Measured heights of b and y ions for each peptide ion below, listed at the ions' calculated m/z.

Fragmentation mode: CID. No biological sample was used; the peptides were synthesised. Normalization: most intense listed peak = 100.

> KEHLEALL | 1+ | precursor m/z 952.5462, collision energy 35
Masse 316.22 Int. 0.1 (y3)
Masse 395.20 Int. 1.4 (b3)
Masse 445.27 Int. 0.2 (y4)
Masse 508.29 Int. 5.7 (b4)
Masse 558.35 Int. 0.4 (y5)
Masse 637.33 Int. 12.7 (b5)
Masse 695.41 Int. 10.7 (y6)
Masse 708.37 Int. 27.1 (b6)
Masse 821.45 Int. 100.0 (b7)
Masse 824.45 Int. 3.4 (y7)

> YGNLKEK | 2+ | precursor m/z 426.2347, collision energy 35
Masse 147.11 Int. 56.2 (y1)
Masse 221.09 Int. 21.5 (b2)
Masse 259.17 Int. 87.9 (y4^2)
Masse 276.16 Int. 100.0 (y2)
Masse 316.19 Int. 43.7 (y5^2)
Masse 335.14 Int. 48.8 (b3)
Masse 344.70 Int. 35.2 (y6^2)
Masse 353.18 Int. 33.4 (b6^2)
Masse 404.25 Int. 41.6 (y3)
Masse 448.22 Int. 26.2 (b4)
Masse 517.33 Int. 28.7 (y4)
Masse 576.31 Int. 53.7 (b5)
Masse 631.38 Int. 77.7 (y5)
Masse 688.40 Int. 43.4 (y6)
Masse 705.36 Int. 72.9 (b6)

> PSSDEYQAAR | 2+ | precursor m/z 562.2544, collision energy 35
Masse 175.12 Int. 5.6 (y1)
Masse 185.09 Int. 13.2 (b2)
Masse 246.16 Int. 8.2 (y2)
Masse 272.12 Int. 4.5 (b3)
Masse 304.66 Int. 0.5 (y5^2)
Masse 317.19 Int. 22.6 (y3)
Masse 369.18 Int. 7.0 (y6^2)
Masse 387.15 Int. 35.5 (b4)
Masse 426.70 Int. 0.3 (y7^2)
Masse 445.25 Int. 31.2 (y4)
Masse 470.21 Int. 4.9 (y8^2)
Masse 513.73 Int. 1.3 (y9^2)
Masse 516.19 Int. 17.2 (b5)
Masse 608.32 Int. 65.6 (y5)
Masse 679.26 Int. 7.3 (b6)
Masse 737.36 Int. 53.7 (y6)
Masse 807.32 Int. 7.4 (b7)
Masse 852.38 Int. 27.6 (y7)
Masse 878.35 Int. 4.0 (b8)
Masse 939.42 Int. 100.0 (y8)
Masse 949.39 Int. 8.2 (b9)
Masse 1026.45 Int. 58.7 (y9)

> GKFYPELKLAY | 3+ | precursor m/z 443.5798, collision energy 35
Masse 167.10 Int. 0.1 (b3^2)
Masse 182.08 Int. 17.3 (y1)
Masse 186.12 Int. 2.2 (b2)
Masse 248.63 Int. 0.6 (b4^2)
Masse 253.12 Int. 2.1 (y2)
Masse 297.16 Int. 15.9 (b5^2)
Masse 304.19 Int. 9.7 (y5^2)
Masse 333.19 Int. 1.1 (b3)
Masse 361.68 Int. 47.0 (b6^2)
Masse 366.20 Int. 1.5 (y3)
Masse 417.24 Int. 25.3 (y7^2)
Masse 418.22 Int. 18.3 (b7^2)
Masse 482.27 Int. 1.5 (b8^2)
Masse 494.30 Int. 15.4 (y4)
Masse 496.26 Int. 25.4 (b4)
Masse 498.77 Int. 1.7 (y8^2)
Masse 538.81 Int. 4.3 (b9^2)
Masse 572.31 Int. 2.5 (y9^2)
Masse 574.33 Int. 100.0 (b10^2)
Masse 593.31 Int. 2.7 (b5)
Masse 607.38 Int. 34.5 (y5)
Masse 636.36 Int. 0.4 (y10^2)
Masse 722.35 Int. 5.9 (b6)
Masse 736.42 Int. 5.2 (y6)
Masse 833.48 Int. 1.2 (y7)
Masse 835.43 Int. 2.2 (b7)
Masse 963.53 Int. 0.3 (b8)

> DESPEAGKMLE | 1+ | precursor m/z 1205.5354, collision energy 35
Masse 429.16 Int. 1.7 (b4)
Masse 558.20 Int. 0.8 (b5)
Masse 577.30 Int. 0.6 (y5)
Masse 629.24 Int. 1.0 (b6)
Masse 648.34 Int. 0.1 (y6)
Masse 686.26 Int. 0.2 (b7)
Masse 777.38 Int. 0.4 (y7)
Masse 814.36 Int. 0.3 (b8)
Masse 874.43 Int. 100.0 (y8)
Masse 945.40 Int. 3.8 (b9)
Masse 961.47 Int. 1.3 (y9)
Masse 1058.48 Int. 20.6 (b10)
Masse 1090.51 Int. 4.1 (y10)

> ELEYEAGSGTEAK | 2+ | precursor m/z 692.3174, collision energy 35
Masse 218.15 Int. 3.7 (y2)
Masse 243.13 Int. 4.7 (b2)
Masse 325.16 Int. 0.4 (y7^2)
Masse 347.19 Int. 5.9 (y3)
Masse 372.18 Int. 9.1 (b3)
Masse 425.20 Int. 0.9 (y9^2)
Masse 448.24 Int. 9.6 (y4)
Masse 505.26 Int. 25.1 (y5)
Masse 506.73 Int. 10.7 (y10^2)
Masse 535.24 Int. 5.9 (b4)
Masse 571.25 Int. 6.2 (y11^2)
Masse 592.29 Int. 27.2 (y6)
Masse 649.32 Int. 100.0 (y7)
Masse 664.28 Int. 23.3 (b5)
Masse 720.35 Int. 96.8 (y8)
Masse 735.32 Int. 20.9 (b6)
Masse 792.34 Int. 7.6 (b7)
Masse 849.39 Int. 57.0 (y9)
Masse 879.37 Int. 8.3 (b8)
Masse 936.39 Int. 2.6 (b9)
Masse 1012.46 Int. 44.6 (y10)
Masse 1037.44 Int. 3.4 (b10)
Masse 1141.50 Int. 18.1 (y11)
Masse 1166.48 Int. 3.6 (b11)
Masse 1237.52 Int. 3.7 (b12)
Masse 1254.58 Int. 0.2 (y12)

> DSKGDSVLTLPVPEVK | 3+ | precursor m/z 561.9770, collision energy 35
Masse 166.08 Int. 0.1 (b3^2)
Masse 188.12 Int. 0.1 (y3^2)
Masse 203.07 Int. 0.1 (b2)
Masse 236.64 Int. 0.2 (y4^2)
Masse 246.18 Int. 1.7 (y2)
Masse 252.11 Int. 0.1 (b5^2)
Masse 286.18 Int. 0.2 (y5^2)
Masse 331.16 Int. 1.6 (b3)
Masse 334.70 Int. 10.1 (y6^2)
Masse 375.22 Int. 0.6 (y3)
Masse 391.24 Int. 1.9 (y7^2)
Masse 401.70 Int. 1.8 (b8^2)
Masse 441.77 Int. 2.9 (y8^2)
Masse 452.22 Int. 9.2 (b9^2)
Masse 472.28 Int. 4.6 (y4)
Masse 498.31 Int. 3.5 (y9^2)
Masse 503.21 Int. 0.9 (b5)
Masse 508.77 Int. 43.6 (b10^2)
Masse 571.34 Int. 0.7 (y5)
Masse 590.24 Int. 0.4 (b6)
Masse 591.36 Int. 0.3 (y11^2)
Masse 606.83 Int. 3.9 (b12^2)
Masse 648.87 Int. 0.8 (y12^2)
Masse 655.35 Int. 0.4 (b13^2)
Masse 668.40 Int. 100.0 (y6)
Masse 689.31 Int. 4.0 (b7)
Masse 719.87 Int. 1.5 (b14^2)
Masse 741.43 Int. 0.4 (y14^2)
Masse 769.41 Int. 3.6 (b15^2)
Masse 781.48 Int. 2.2 (y7)
Masse 784.95 Int. 0.7 (y15^2)
Masse 802.39 Int. 3.7 (b8)
Masse 882.53 Int. 2.9 (y8)
Masse 903.44 Int. 5.9 (b9)
Masse 995.61 Int. 0.1 (y9)
Masse 1016.53 Int. 3.8 (b10)
Masse 1212.65 Int. 0.2 (b12)

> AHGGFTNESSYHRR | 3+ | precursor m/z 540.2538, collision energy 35
Masse 162.08 Int. 0.1 (b4^2)
Masse 166.11 Int. 0.6 (y2^2)
Masse 175.12 Int. 0.6 (y1)
Masse 209.10 Int. 9.2 (b2)
Masse 266.12 Int. 1.0 (b3)
Masse 286.13 Int. 0.1 (b6^2)
Masse 316.17 Int. 0.2 (y4^2)
Masse 323.15 Int. 0.4 (b4)
Masse 331.22 Int. 0.1 (y2)
Masse 343.16 Int. 0.3 (b7^2)
Masse 403.21 Int. 3.4 (y6^2)
Masse 451.19 Int. 0.4 (b9^2)
Masse 468.28 Int. 0.2 (y3)
Masse 470.21 Int. 0.6 (b5)
Masse 494.71 Int. 0.1 (b10^2)
Masse 524.75 Int. 1.7 (y8^2)
Masse 571.26 Int. 0.3 (b6)
Masse 575.27 Int. 1.2 (y9^2)
Masse 576.24 Int. 0.3 (b11^2)
Masse 631.34 Int. 0.4 (y4)
Masse 644.77 Int. 0.3 (b12^2)
Masse 648.81 Int. 1.4 (y10^2)
Masse 677.32 Int. 8.0 (y11^2)
Masse 685.31 Int. 0.9 (b7)
Masse 705.83 Int. 100.0 (y12^2)
Masse 718.37 Int. 0.1 (y5)
Masse 722.82 Int. 1.8 (b13^2)
Masse 774.36 Int. 0.7 (y13^2)
Masse 805.41 Int. 0.2 (y6)
Masse 814.35 Int. 1.1 (b8)
Masse 901.38 Int. 0.3 (b9)
Masse 934.45 Int. 0.1 (y7)
Masse 988.41 Int. 0.1 (b10)

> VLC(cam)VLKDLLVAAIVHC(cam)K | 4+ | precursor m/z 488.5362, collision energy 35
Masse 147.11 Int. 1.9 (y1)
Masse 148.74 Int. 0.1 (y3^3)
Masse 154.08 Int. 0.3 (y2^2)
Masse 213.16 Int. 33.6 (b2)
Masse 219.46 Int. 1.3 (y5^3)
Masse 222.60 Int. 1.3 (y3^2)
Masse 243.14 Int. 4.7 (y6^3)
Masse 266.81 Int. 0.4 (y7^3)
Masse 272.14 Int. 4.8 (y4^2)
Masse 299.84 Int. 6.9 (y8^3)
Masse 307.14 Int. 14.3 (y2)
Masse 328.68 Int. 6.8 (y5^2)
Masse 337.53 Int. 3.6 (y9^3)
Masse 357.22 Int. 8.7 (b6^2)
Masse 364.20 Int. 12.8 (y6^2)
Masse 373.19 Int. 18.3 (b3)
Masse 375.23 Int. 9.6 (y10^3)
Masse 399.72 Int. 43.3 (y7^2)
Masse 413.57 Int. 4.8 (y11^3)
Masse 414.74 Int. 6.2 (b7^2)
Masse 444.20 Int. 23.5 (y3)
Masse 449.25 Int. 100.0 (y8^2)
Masse 456.27 Int. 14.2 (y12^3)
Masse 471.28 Int. 61.1 (b8^2)
Masse 472.26 Int. 24.6 (b4)
Masse 493.96 Int. 2.3 (y13^3)
Masse 505.79 Int. 54.3 (y9^2)
Masse 526.98 Int. 35.7 (y14^3)
Masse 527.82 Int. 25.5 (b9^2)
Masse 543.27 Int. 26.8 (y4)
Masse 562.34 Int. 7.3 (y10^2)
Masse 577.35 Int. 13.2 (b10^2)
Masse 585.34 Int. 14.1 (b5)
Masse 602.34 Int. 2.1 (b16^3)
Masse 612.87 Int. 17.6 (b11^2)
Masse 619.85 Int. 23.7 (y11^2)
Masse 648.39 Int. 8.1 (b12^2)
Masse 656.35 Int. 13.5 (y5)
Masse 683.90 Int. 5.2 (y12^2)
Masse 713.44 Int. 2.5 (b6)
Masse 727.39 Int. 10.8 (y6)
Masse 740.44 Int. 8.4 (y13^2)
Masse 754.47 Int. 1.0 (b14^2)
Masse 789.97 Int. 1.0 (y14^2)
Masse 798.43 Int. 11.2 (y7)
Masse 828.46 Int. 11.6 (b7)
Masse 869.99 Int. 0.3 (y15^2)
Masse 897.50 Int. 1.7 (y8)
Masse 926.53 Int. 1.0 (y16^2)
Masse 941.55 Int. 14.7 (b8)
Masse 1054.63 Int. 4.0 (b9)
Masse 1153.70 Int. 0.1 (b10)
Masse 1224.74 Int. 0.1 (b11)
Masse 1295.78 Int. 0.4 (b12)

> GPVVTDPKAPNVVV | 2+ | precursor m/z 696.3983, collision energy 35
Masse 217.15 Int. 2.3 (y2)
Masse 254.15 Int. 2.1 (b3)
Masse 316.22 Int. 0.4 (y3)
Masse 353.22 Int. 4.1 (b4)
Masse 412.26 Int. 0.3 (y8^2)
Masse 430.27 Int. 0.3 (y4)
Masse 433.24 Int. 0.1 (b9^2)
Masse 454.27 Int. 5.4 (b5)
Masse 520.29 Int. 0.1 (y10^2)
Masse 527.32 Int. 3.8 (y5)
Masse 538.79 Int. 3.0 (b11^2)
Masse 569.29 Int. 14.7 (b6)
Masse 588.32 Int. 68.2 (b12^2)
Masse 598.36 Int. 1.2 (y6)
Masse 619.36 Int. 0.3 (y12^2)
Masse 637.86 Int. 100.0 (b13^2)
Masse 666.35 Int. 1.1 (b7)
Masse 667.89 Int. 0.8 (y13^2)
Masse 726.45 Int. 0.7 (y7)
Masse 794.44 Int. 2.9 (b8)
Masse 823.50 Int. 28.4 (y8)
Masse 865.48 Int. 8.2 (b9)
Masse 938.53 Int. 4.7 (y9)
Masse 962.53 Int. 0.4 (b10)
Masse 1039.58 Int. 9.3 (y10)
Masse 1076.57 Int. 1.8 (b11)
Masse 1138.65 Int. 2.7 (y11)
Masse 1175.64 Int. 14.1 (b12)
Masse 1237.72 Int. 0.2 (y12)
Masse 1274.71 Int. 0.2 (b13)

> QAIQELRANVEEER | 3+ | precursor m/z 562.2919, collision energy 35
Masse 175.12 Int. 5.9 (y1)
Masse 200.10 Int. 4.8 (b2)
Masse 217.11 Int. 1.5 (y3^2)
Masse 281.63 Int. 3.1 (y4^2)
Masse 304.16 Int. 43.7 (y2)
Masse 313.19 Int. 9.1 (b3)
Masse 331.16 Int. 6.3 (y5^2)
Masse 388.18 Int. 3.5 (y6^2)
Masse 420.24 Int. 1.0 (b7^2)
Masse 433.20 Int. 25.9 (y3)
Masse 441.25 Int. 2.0 (b4)
Masse 455.76 Int. 1.7 (b8^2)
Masse 501.75 Int. 50.4 (y8^2)
Masse 512.78 Int. 4.1 (b9^2)
Masse 558.29 Int. 38.4 (y9^2)
Masse 562.25 Int. 1.6 (y4)
Masse 562.31 Int. 1.6 (b10^2)
Masse 570.29 Int. 2.8 (b5)
Masse 622.82 Int. 90.9 (y10^2)
Masse 626.84 Int. 2.6 (b11^2)
Masse 661.32 Int. 12.0 (y5)
Masse 683.37 Int. 14.5 (b6)
Masse 686.84 Int. 100.0 (y11^2)
Masse 691.36 Int. 7.7 (b12^2)
Masse 743.39 Int. 66.1 (y12^2)
Masse 755.88 Int. 2.6 (b13^2)
Masse 775.36 Int. 8.6 (y6)
Masse 778.90 Int. 13.4 (y13^2)
Masse 839.47 Int. 1.5 (b7)
Masse 846.40 Int. 9.4 (y7)
Masse 910.51 Int. 0.6 (b8)
Masse 1123.62 Int. 0.2 (b10)